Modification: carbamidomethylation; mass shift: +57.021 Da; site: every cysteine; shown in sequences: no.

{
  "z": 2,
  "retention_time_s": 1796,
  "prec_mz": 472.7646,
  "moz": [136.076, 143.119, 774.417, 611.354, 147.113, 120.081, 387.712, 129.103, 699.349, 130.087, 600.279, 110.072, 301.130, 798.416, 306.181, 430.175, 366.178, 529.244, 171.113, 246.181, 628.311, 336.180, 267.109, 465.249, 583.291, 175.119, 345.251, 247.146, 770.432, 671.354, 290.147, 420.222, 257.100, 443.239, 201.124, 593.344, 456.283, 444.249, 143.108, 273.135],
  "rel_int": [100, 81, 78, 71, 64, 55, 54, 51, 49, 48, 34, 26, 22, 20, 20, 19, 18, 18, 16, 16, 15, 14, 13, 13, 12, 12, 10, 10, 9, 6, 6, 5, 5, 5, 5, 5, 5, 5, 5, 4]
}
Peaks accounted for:
- 110.072: Imm-H
- 129.103: y1-18
- 130.087: y1-17
- 136.076: Imm-Y
- 143.119: a2
- 147.113: y1
- 171.113: b2
- 246.181: y2
- 267.109: internal-HE
- 273.135: internal-YH-28
- 301.130: internal-YH
- 306.181: y5(2+)
- 345.251: y3
- 366.178: internal-HEV
- 387.712: y6(2+)
- 430.175: internal-YHE
- 456.283: y4-18
- 465.249: internal-HEVV
- 529.244: internal-YHEV
- 593.344: y5-18
- 600.279: b5
- 611.354: y5
- 671.354: a6
- 699.349: b6
- 774.417: y6
- 798.416: b7
Suggested sequence: GLYHEVVK
ID confidence: secure
Formula: C44H69N11O12 | Monoisotopic mass: 943.5127 Da

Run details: The biological source of the sample is Homo sapiens. Precursors were fragmented using HCD.